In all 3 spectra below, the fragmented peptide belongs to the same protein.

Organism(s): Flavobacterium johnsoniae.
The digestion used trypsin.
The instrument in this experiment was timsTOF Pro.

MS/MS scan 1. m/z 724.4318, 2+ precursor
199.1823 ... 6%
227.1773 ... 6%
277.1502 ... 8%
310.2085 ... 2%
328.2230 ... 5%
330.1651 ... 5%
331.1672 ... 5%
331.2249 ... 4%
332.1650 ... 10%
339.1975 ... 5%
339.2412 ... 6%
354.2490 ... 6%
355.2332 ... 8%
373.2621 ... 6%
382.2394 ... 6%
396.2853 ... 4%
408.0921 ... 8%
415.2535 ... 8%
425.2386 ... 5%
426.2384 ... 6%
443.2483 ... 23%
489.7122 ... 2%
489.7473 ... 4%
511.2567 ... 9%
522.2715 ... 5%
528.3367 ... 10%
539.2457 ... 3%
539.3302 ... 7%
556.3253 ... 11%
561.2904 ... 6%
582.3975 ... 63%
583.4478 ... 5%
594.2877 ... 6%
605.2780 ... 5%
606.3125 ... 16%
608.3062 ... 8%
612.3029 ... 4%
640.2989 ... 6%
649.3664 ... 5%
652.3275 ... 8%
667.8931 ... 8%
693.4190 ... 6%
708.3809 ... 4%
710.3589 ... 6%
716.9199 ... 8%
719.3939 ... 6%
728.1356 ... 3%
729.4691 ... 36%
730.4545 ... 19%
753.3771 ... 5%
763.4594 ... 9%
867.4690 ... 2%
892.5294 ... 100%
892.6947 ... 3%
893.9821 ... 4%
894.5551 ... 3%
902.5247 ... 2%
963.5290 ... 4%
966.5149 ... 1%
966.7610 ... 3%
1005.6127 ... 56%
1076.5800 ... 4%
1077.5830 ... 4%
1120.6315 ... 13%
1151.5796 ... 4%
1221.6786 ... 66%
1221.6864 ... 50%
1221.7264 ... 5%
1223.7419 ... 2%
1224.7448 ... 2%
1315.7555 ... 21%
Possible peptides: {"LITDIYFPIKPK": "99%"}
Annotation: a2 = 199.1823, b2 = 227.1773, b3-H2O = 310.2085, b3 = 328.2230, int ITD = 330.1651, int PIK = 339.2412, y3-H2O = 354.2490, y3-NH3 = 355.2332, a4 = 415.2535, b4-H2O = 425.2386, b4 = 443.2483, a5 = 528.3367, int DIYF = 539.2457, b5 = 556.3253, y5 = 582.3975, y11^2 = 667.8931, b6 = 719.3939, y6 = 729.4691, y7 = 892.5294, b8 = 963.5290, y8 = 1005.6127, y9 = 1120.6315, y10 = 1221.6864

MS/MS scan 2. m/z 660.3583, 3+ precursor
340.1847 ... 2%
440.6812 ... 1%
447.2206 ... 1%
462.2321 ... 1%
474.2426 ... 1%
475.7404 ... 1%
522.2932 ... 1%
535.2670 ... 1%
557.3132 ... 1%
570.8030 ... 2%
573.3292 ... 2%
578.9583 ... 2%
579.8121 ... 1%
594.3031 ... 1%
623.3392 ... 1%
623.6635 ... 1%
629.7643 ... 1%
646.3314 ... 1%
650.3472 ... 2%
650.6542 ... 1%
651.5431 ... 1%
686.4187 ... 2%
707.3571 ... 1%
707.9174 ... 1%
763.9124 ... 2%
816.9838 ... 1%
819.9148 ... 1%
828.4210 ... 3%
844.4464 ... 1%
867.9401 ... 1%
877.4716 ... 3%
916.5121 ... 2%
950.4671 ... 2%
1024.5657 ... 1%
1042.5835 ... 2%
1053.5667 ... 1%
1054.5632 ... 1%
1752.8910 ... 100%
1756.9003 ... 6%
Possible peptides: {"IIPELSWSHLEVLEASR": "99%"}
Annotation: int IPE = 340.1847, y4 = 462.2321, y10^2 = 570.8030, b10-H2O^2 = 579.8121, y12^2 = 707.3571, y14-NH3^2 = 819.9148, y14^2 = 828.4210, y15-H2O^2 = 867.9401, y8 = 916.5121, y9 = 1053.5667, y9 M+1 = 1054.5632, y15 = 1752.8910

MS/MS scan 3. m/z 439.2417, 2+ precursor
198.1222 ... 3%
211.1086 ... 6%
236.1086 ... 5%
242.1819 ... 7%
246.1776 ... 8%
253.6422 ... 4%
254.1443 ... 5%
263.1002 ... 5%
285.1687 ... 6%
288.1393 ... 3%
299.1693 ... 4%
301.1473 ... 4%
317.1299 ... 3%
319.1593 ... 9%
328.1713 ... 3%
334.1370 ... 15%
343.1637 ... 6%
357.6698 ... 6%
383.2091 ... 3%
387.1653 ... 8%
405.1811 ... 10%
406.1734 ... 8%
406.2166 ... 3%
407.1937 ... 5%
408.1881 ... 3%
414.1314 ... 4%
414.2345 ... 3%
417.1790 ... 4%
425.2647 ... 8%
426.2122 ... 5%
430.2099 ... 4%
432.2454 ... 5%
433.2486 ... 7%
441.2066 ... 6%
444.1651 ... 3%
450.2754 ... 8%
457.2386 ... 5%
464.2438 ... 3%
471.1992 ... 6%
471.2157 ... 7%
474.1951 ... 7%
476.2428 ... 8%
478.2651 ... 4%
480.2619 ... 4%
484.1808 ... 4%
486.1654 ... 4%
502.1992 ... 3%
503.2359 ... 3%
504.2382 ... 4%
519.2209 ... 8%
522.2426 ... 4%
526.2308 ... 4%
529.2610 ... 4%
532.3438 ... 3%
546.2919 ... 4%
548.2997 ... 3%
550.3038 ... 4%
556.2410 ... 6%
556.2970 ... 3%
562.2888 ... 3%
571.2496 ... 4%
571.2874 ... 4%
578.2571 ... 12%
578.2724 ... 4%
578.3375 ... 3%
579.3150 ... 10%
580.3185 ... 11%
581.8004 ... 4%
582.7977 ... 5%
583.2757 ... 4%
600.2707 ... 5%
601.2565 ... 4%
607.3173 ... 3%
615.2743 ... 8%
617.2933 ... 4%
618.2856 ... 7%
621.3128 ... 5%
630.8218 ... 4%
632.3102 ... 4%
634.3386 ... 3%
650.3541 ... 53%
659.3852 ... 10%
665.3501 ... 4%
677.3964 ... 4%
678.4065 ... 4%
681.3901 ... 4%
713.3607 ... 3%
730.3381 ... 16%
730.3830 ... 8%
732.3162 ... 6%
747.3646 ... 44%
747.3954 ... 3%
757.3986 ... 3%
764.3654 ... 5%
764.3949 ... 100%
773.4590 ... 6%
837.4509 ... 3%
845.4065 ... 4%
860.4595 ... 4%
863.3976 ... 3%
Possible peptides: {"LNAFDAVK": "98%"}
Annotation: b2-NH3 = 211.1086, y2 = 246.1776, b3 = 299.1693, y4-H2O = 414.2345, y4 = 432.2454, y5-NH3 = 562.2888, y5 = 579.3150, b6-NH3 = 615.2743, b6 = 632.3102, y6 = 650.3541, b7-H2O = 713.3607, y7-NH3 = 747.3646, y7 = 764.3949

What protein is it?
Polyketide cyclase / dehydrase and lipid transport (SAMN05444388_102329, A0A1M5J055).

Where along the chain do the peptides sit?
LNAFDAVK (271-278), IIPELSWSHLEVLEASR (304-320), LITDIYFPIKPK (329-340).

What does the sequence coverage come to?
Residues covered: 37; residues in the protein: 393; coverage: 9%.